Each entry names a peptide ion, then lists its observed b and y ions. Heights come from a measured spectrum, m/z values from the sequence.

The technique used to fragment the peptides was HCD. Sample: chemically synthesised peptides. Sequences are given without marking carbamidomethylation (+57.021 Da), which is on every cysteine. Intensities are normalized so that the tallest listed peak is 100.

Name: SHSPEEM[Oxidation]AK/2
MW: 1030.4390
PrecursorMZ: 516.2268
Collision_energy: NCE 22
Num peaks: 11
147.113 3 y1
225.098 100 b2
312.130 42 b3
365.185 2 y3
472.711 11 y8(2+)
494.228 3 y4
538.226 2 b5
667.268 2 b6
720.323 58 y6
807.355 100 y7
885.341 4 b8

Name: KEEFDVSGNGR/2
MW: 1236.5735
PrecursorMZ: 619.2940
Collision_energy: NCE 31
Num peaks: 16
175.119 5 y1
232.140 3 y2
258.145 12 b2
346.183 1 y3
387.187 13 b3
403.205 14 y4
490.237 48 y5
534.256 7 b4
589.305 55 y6
649.283 17 b5
704.332 50 y7
748.351 8 b6
835.383 1 b7
851.401 61 y8
980.443 100 y9
1109.486 91 y10

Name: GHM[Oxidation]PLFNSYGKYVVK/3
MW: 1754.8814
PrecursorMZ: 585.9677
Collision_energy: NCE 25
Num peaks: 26
147.113 19 y1
195.088 65 b2
246.181 8 y2
342.123 41 b3
347.218 2 y6(2+)
407.189 2 b7(2+)
428.750 6 y7(2+)
450.705 4 b8(2+)
472.266 9 y8(2+)
508.313 7 y4
529.287 7 y9(2+)
552.260 8 b5
602.822 8 y10(2+)
693.429 26 y6
699.328 11 b6
706.327 7 b12(2+)
707.890 100 y12(2+)
755.861 12 b13(2+)
781.408 98 y13(2+)
805.395 21 b14(2+)
813.371 7 b7
856.493 17 y7
900.403 3 b8
943.525 12 y8
1057.568 10 y9
1204.636 6 y10

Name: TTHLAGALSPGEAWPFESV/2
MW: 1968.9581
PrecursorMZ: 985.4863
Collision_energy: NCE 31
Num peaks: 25
118.086 8 y1
205.118 9 y2
334.161 11 y3
340.162 19 b3
453.246 20 b4
481.229 5 y4
524.283 19 b5
568.291 2 b12(2+)
578.282 100 y5
581.304 12 b6
603.809 3 b13(2+)
652.341 43 b7
696.849 2 b14(2+)
745.375 2 b15(2+)
764.361 18 y6
765.425 33 b8
852.457 45 b9
949.510 2 b10
1006.532 2 b11
1118.515 7 y10
1135.574 12 b12
1205.547 1 y11
1206.611 29 b13
1392.691 33 b14
1636.812 1 b16

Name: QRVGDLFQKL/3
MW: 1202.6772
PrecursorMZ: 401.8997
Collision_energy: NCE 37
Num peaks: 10
132.102 10 y1
260.197 31 y2
278.646 2 b5(2+)
285.167 10 b2
388.255 4 y3
441.257 8 b4
535.324 6 y4
556.284 100 b5
669.368 7 b6
816.436 2 b7

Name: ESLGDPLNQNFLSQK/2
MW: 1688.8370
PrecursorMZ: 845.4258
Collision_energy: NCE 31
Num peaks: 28
147.113 13 y1
217.082 21 b2
275.171 9 y2
330.166 5 b3
362.203 50 y3
387.187 4 b4
475.287 21 y4
489.754 1 y8(2+)
502.214 17 b5
594.822 75 y10(2+)
599.267 1 b6
622.356 14 y5
652.336 4 y11(2+)
680.846 1 y12(2+)
712.351 5 b7
736.399 22 y6
737.388 14 y13(2+)
826.394 4 b8
864.457 17 y7
954.453 2 b9
978.500 45 y8
1068.496 1 b10
1091.584 12 y9
1188.637 100 y10
1215.564 1 b11
1303.664 9 y11
1360.686 20 y12
1473.770 1 y13

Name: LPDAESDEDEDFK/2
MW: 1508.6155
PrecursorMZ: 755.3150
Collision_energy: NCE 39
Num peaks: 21
147.113 46 y1
211.144 11 b2
294.181 100 y2
326.171 26 b3
397.208 9 b4
409.208 33 y3
526.251 4 b5
538.251 26 y4
613.283 1 b6
653.278 19 y5
698.773 5 y12(2+)
728.310 2 b7
782.320 19 y6
857.352 1 b8
897.347 10 y7
972.379 2 b9
984.379 31 y8
1113.422 11 y9
1184.459 17 y10
1299.486 21 y11
1396.539 3 y12

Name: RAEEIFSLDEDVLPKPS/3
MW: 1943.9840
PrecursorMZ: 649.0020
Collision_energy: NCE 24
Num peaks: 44
106.050 1 y1
203.103 40 y2
214.629 1 y4(2+)
271.171 2 y5(2+)
300.161 1 b5(2+)
320.705 1 y6(2+)
331.198 10 y3
357.188 1 b3
373.695 4 b6(2+)
378.219 1 y7(2+)
417.211 8 b7(2+)
428.250 100 y4
442.740 2 y8(2+)
473.753 2 b8(2+)
486.231 5 b4
500.253 2 y9(2+)
531.267 7 b9(2+)
541.334 47 y5
556.795 2 y10(2+)
595.788 6 b10(2+)
599.315 31 b5
600.311 7 y11(2+)
640.403 16 y6
653.302 35 b11(2+)
673.846 1 y12(2+)
702.836 18 b12(2+)
746.383 29 b6
755.430 19 y7
759.378 4 b13(2+)
807.904 1 b14(2+)
833.415 20 b7
871.952 1 b15(2+)
884.472 10 y8
920.478 1 b16(2+)
946.499 17 b8
999.499 17 y9
1061.526 9 b9
1112.583 2 y10
1190.569 2 b10
1199.615 2 y11
1305.596 17 b11
1346.684 1 y12
1404.664 8 b12
1517.748 6 b13